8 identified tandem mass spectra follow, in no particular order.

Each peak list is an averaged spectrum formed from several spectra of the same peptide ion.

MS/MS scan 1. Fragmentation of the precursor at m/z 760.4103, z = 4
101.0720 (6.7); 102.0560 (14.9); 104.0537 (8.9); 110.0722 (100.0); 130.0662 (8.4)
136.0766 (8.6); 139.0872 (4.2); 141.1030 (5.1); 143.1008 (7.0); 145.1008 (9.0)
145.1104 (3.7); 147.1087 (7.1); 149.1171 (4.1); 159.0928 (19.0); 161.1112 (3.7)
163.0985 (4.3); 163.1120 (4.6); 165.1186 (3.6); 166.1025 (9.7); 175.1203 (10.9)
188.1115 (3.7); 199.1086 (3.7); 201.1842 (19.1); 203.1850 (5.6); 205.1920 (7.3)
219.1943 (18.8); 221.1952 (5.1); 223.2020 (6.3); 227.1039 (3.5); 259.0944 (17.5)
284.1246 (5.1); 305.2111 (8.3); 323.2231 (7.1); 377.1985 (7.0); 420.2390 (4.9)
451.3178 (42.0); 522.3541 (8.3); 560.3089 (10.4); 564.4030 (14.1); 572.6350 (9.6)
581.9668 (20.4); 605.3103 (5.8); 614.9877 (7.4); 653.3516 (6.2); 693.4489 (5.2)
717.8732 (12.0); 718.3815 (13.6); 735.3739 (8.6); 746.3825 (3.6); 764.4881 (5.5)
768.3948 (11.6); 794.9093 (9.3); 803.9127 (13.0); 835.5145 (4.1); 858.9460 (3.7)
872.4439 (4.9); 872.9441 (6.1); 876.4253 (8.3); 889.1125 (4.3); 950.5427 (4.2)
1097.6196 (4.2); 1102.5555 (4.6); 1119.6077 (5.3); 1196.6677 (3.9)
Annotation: immonium E 102.06, immonium H 110.07, immonium W 159.09, whole tag 305.21, y1 451.32, b6++ 560.31, y2 564.40, b11+++ 581.97, b12+++ 614.99, b7++ 653.35, y3 693.45, b8++ 717.87, b8++ iso1 718.38, b15+++ 735.37, y4 764.49, b9++ 768.39, b10-H2O++ 794.91, b10++ 803.91, y5 835.51, y13-NH3++ 858.95, b11++ 872.44, b11++ iso1 872.94, y6 950.54, y7 1097.62, b15++ 1102.56, b6 1119.61, y8 1196.67
Candidate peptides:
  [+304.2054]-RLETWEWETAHVVFDAAELK[+304.2054] [99%]
Matched intensity: 58%; Protein match: 3-demethoxyubiquinol 3-hydroxylase (ubiF, P75728); Order not fixed by the main ion series: R1-E6

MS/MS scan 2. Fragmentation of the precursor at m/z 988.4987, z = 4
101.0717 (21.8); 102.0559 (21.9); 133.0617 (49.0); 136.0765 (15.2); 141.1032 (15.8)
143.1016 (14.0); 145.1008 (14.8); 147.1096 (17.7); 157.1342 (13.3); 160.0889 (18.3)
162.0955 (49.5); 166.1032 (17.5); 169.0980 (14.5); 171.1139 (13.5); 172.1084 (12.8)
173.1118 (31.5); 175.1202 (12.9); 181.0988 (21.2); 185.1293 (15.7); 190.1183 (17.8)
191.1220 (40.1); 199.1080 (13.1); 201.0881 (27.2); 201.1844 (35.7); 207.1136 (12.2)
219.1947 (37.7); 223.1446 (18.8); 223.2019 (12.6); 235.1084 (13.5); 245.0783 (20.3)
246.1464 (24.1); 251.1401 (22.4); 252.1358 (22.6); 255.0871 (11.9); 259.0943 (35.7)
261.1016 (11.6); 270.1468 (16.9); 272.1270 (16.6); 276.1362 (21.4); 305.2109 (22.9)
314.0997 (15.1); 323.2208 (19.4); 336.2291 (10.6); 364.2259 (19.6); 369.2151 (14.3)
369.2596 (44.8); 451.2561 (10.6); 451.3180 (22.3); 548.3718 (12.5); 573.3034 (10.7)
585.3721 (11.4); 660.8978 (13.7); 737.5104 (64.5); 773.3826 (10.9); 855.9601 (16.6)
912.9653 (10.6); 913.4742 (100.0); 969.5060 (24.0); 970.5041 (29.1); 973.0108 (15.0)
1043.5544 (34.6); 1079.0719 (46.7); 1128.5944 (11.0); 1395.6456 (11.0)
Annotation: immonium Q 101.07, immonium E 102.06, y1 133.06, y2 246.15, internal-PTA-H2O 252.14, internal-PTA 270.15, internal-AEA 272.13, internal-GFA 276.14, whole tag 305.21, internal-PTAV 369.22, b1++ 369.26, internal-PTAVGF 573.30, b6++ 660.90, b1 737.51, b9++ 855.96, b10++ 913.47, b12++ 1043.55, b13++ 1079.07, b14++ 1128.59
Candidate peptides:
  [+304.2054]-K[+304.2054]PVNSWTC[+57.0215]EDFLAVDESFQPTAVGFAEALN [90%]
Matched intensity: 40%; Protein match: Acid stress chaperone HdeA (hdeA, P0AES9); Order not fixed by the main ion series: P2-W6, T7-E9, F11-L12, D15-A28

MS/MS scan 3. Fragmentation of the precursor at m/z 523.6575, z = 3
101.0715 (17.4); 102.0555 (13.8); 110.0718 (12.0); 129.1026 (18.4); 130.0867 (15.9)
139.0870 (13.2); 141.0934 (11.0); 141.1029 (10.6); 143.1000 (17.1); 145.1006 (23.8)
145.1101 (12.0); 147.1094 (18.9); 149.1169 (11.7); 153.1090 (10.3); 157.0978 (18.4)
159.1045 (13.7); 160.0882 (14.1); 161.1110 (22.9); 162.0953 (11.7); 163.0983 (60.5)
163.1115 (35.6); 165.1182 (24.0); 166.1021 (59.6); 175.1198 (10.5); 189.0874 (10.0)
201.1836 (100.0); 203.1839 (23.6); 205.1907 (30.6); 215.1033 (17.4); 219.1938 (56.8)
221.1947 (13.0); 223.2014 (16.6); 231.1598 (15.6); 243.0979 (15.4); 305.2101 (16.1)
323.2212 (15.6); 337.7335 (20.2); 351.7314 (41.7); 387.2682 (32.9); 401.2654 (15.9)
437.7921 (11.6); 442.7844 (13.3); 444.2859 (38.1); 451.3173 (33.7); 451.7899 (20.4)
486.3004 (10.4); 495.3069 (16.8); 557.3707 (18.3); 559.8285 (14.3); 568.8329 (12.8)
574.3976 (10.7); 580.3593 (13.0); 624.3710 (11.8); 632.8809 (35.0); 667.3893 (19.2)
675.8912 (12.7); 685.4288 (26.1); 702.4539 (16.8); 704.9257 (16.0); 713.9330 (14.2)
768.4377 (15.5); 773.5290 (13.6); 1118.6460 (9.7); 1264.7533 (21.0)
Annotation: immonium Q 101.07, immonium E 102.06, b1++ 231.16, whole tag 305.21, b3++ 351.73, b4++ 401.27, b5-H2O++ 442.78, y1 451.32, b5++ 451.79, b6-H2O++ 486.30, b6++ 495.31, b2-NH3 557.37, b7++ 559.83, b2 574.40, y2 580.36, y3 667.39, b3-NH3 685.43, b3 702.45, y4 768.44, b7 1118.65
Candidate peptides:
  [+304.2054]-RLQVTSEK[+304.2054] [99%]
Matched intensity: 27%; Protein match: DNA-binding transcriptional dual regulator CRP (crp, P0ACJ8); Order not fixed by the main ion series: none

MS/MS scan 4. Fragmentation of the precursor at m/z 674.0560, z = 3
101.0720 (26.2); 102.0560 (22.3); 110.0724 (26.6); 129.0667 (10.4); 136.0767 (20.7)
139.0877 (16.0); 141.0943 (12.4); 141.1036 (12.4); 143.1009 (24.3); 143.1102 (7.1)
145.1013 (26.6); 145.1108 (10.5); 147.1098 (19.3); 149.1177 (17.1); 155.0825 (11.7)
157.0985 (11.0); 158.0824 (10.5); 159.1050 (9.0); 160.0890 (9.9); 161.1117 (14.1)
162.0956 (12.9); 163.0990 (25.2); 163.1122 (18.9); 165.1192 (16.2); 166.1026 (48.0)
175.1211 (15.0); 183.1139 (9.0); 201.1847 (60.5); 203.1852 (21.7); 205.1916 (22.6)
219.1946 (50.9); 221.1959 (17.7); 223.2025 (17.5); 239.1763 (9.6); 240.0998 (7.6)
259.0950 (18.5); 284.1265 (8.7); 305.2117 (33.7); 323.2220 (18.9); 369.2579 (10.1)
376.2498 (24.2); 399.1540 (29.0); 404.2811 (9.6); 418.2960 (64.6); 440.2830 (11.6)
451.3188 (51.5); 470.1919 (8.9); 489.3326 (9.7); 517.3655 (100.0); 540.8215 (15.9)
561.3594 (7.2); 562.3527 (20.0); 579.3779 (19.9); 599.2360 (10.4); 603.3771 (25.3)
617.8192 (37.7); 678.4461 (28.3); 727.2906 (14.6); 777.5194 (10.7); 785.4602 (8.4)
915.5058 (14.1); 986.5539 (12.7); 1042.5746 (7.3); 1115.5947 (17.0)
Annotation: immonium Q 101.07, immonium E 102.06, internal-PGE 284.13, whole tag 305.21, internal-PGED 399.15, b1 418.30, y1 451.32, internal-PGEDA 470.19, b2 517.37, y2-H2O 561.36, y2-NH3 562.35, y2 579.38, internal-PGEDAE 599.24, y3 678.45, y4 777.52, b6 915.51, b7 986.55, b8 1115.59
Candidate peptides:
  [+304.2054]-LVPGEDAEQVVQK[+304.2054] [99%]
Matched intensity: 37%; Protein match: Lysine-sensitive aspartokinase 3 (lysC, P08660); Order not fixed by the main ion series: P3-D6

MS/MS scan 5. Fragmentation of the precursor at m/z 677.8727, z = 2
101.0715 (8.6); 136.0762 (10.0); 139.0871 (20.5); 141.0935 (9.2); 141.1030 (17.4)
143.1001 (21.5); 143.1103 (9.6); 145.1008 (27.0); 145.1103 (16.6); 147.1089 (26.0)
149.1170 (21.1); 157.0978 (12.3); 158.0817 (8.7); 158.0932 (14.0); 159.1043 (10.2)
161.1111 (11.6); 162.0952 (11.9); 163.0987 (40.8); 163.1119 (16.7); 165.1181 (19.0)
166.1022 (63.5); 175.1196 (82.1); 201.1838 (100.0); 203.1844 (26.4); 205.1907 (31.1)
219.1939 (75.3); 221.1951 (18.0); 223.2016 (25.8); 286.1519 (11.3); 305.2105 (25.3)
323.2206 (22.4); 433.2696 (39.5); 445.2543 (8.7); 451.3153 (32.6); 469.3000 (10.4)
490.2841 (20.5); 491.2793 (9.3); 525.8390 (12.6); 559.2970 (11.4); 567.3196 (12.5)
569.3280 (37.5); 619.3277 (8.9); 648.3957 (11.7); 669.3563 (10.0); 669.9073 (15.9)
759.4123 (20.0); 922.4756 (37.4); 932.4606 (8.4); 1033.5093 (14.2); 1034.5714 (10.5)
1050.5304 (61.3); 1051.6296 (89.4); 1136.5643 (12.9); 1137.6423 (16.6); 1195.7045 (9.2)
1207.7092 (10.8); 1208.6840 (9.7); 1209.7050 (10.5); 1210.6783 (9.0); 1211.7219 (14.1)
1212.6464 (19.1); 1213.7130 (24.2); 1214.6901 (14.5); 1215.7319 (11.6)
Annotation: immonium Q 101.07, immonium Y 136.08, y1-NH3 158.09, y1 175.12, y2-NH3 286.15, whole tag 305.21, b1 433.27, y4 445.25, y5 559.30, parent-NH3++ 669.36, y7 759.41, y8 922.48
Candidate peptides:
  [+304.2054]-QYSLNAAQR [99%]
Matched intensity: 19%; Protein match: Uncharacterized protein YggN (yggN, P0ADS9); Order not fixed by the main ion series: S3-L4, A6-Q8

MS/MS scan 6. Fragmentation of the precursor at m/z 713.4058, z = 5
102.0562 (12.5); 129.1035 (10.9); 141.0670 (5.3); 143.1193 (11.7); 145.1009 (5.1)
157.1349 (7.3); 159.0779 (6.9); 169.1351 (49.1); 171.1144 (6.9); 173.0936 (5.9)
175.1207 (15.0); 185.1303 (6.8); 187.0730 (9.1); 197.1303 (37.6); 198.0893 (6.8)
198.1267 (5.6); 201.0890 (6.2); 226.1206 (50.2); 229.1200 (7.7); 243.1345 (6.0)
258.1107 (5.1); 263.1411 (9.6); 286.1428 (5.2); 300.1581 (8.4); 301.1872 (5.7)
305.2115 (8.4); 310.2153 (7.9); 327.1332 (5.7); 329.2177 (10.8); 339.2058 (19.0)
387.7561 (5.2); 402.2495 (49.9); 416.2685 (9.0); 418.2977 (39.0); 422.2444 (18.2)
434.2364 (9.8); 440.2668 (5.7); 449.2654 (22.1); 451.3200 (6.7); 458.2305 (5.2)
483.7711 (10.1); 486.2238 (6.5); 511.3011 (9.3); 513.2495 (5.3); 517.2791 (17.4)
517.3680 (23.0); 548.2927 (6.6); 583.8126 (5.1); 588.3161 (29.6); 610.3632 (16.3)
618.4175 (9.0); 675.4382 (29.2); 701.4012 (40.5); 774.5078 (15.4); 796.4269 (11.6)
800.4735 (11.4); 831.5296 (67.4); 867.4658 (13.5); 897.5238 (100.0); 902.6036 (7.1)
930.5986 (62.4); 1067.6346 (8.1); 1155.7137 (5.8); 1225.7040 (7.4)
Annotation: immonium E 102.06, internal-TG-H2O 141.07, internal-AV-CO 143.12, internal-TA-CO 145.10, internal-AL-CO 157.13, internal-TG 159.08, internal-VP-CO 169.14, internal-AV 171.11, internal-TA 173.09, y1 175.12, internal-AL 185.13, internal-AD 187.07, internal-VP 197.13, internal-PQ-CO 198.13, internal-EA 201.09, internal-PQ 226.12, internal-VE 229.12, internal-LE 243.13, internal-ADA 258.11, y6-NH3++ 286.14, internal-AVE 300.16, whole tag 305.21, internal-IPV 310.22, internal-PQI 339.21, y4 402.25, b1 418.30, y9-H2O++ 440.27, y9++ 449.27, y5 517.28, b2 517.37, y6 588.32, internal-PQITAV 610.36, b3 618.42, b4 675.44, y7 701.40, b5 774.51, y8 800.47, b6 831.53, y9 897.52, a7 902.60, b7 930.60, y11 1067.63, b9 1155.71, y13 1225.70
Candidate peptides:
  [+304.2054]-IVTGVGVPQITAVADAVEALEGTGIPVIADGGIR [99%]
Matched intensity: 84%; Protein match: Inosine-5'-monophosphate dehydrogenase (guaB, P0ADG7); Order not fixed by the main ion series: P8-Q9, I10-E21, G22-T23, G24-I25, G31-I33

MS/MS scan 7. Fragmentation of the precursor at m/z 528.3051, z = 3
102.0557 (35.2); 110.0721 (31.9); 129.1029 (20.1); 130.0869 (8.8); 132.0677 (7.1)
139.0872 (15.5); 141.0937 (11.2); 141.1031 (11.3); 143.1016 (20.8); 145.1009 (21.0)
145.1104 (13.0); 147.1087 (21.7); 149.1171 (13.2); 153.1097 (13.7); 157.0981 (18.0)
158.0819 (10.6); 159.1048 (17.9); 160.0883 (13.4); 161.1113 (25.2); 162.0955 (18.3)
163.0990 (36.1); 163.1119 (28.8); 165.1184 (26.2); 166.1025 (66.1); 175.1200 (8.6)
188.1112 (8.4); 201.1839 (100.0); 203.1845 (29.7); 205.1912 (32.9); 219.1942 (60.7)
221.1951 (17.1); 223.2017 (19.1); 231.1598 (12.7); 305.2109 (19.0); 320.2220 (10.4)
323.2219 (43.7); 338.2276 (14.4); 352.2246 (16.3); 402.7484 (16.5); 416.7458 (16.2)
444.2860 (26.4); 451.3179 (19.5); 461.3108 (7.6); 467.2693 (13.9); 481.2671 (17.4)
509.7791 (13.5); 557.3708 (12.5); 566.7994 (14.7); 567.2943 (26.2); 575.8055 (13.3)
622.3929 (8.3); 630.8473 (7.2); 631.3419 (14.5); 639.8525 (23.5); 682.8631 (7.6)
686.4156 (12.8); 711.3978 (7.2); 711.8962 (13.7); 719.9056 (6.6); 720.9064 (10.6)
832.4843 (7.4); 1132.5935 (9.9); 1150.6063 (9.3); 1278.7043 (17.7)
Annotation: immonium E 102.06, b1++ 231.16, whole tag 305.21, b3++ 352.22, b4++ 416.75, y1 451.32, b1 461.31, b5++ 481.27, b6++ 509.78, b2-NH3 557.37, b7++ 566.80, b3-NH3 686.42, b4 832.48, b7 1132.59
Candidate peptides:
  [+304.2054]-RLEEEGNK[+304.2054] [90%]
Matched intensity: 17%; Protein match: Glutamate-pyruvate aminotransferase AlaA (alaA, P0A959); Order not fixed by the main ion series: L2-E3

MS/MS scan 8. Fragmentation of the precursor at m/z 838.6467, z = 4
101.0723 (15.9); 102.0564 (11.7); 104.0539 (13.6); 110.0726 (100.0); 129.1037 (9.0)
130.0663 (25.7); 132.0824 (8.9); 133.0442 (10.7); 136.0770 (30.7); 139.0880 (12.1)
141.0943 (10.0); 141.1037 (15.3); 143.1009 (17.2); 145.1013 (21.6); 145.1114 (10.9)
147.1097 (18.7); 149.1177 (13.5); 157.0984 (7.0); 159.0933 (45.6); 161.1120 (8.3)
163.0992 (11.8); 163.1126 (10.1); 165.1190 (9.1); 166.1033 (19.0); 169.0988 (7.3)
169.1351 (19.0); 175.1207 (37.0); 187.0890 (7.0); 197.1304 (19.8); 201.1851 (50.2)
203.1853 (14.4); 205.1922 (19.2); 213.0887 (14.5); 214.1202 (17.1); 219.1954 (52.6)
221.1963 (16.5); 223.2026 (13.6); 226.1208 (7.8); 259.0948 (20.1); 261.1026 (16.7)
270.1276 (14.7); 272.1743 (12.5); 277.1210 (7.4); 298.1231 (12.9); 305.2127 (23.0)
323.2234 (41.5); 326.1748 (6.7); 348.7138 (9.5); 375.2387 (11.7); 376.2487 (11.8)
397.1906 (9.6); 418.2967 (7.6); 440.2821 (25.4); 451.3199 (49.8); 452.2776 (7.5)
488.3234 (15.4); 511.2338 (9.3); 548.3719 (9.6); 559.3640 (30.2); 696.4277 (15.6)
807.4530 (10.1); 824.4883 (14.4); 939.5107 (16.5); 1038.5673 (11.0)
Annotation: immonium Q 101.07, immonium M 104.05, immonium H 110.07, immonium C(cam) 133.04, immonium Y 136.08, immonium W 159.09, y1 175.12, whole tag 305.21, y6++ 348.71, y3 375.24, y4 488.32, y5 559.36, y6 696.43, y7-NH3 807.45, y7 824.49, y8 939.51, y9 1038.57
Candidate peptides:
  [+304.2054]-Q[-17.0265]WVNMQDDYHC[+57.0215]IYC[+57.0215]IVDQHAITVR [90%]
Matched intensity: 35%; Protein match: Tryptophan--tRNA ligase (trpS, P00954); Order not fixed by the main ion series: Q1-I15, T22-V23

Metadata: Sampled organism(s): Escherichia coli. Fragmentation by HCD.